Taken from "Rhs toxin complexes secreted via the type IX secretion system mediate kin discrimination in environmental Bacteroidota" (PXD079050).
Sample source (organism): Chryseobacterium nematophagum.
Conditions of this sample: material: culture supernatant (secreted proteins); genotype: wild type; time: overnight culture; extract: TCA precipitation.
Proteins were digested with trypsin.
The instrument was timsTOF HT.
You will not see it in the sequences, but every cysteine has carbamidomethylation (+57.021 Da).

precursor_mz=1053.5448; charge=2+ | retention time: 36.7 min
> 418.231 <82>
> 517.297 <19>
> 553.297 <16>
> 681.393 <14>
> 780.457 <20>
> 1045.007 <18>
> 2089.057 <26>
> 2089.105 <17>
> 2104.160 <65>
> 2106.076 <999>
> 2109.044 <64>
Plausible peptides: {"NPIEVKVDAFSSNSTVPSSK": 0.90}
Modified residues: none; Molecular formula: C91H148N24O33; Monoisotopic mass: 2105.0641 Da; Precursor error: +5.2 ppm; Matched intensity: 86%; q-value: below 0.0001
Fragment ions:
418.231  y4
517.297  y5
553.297  b5
681.393  b6
780.457  b7
2106.076  p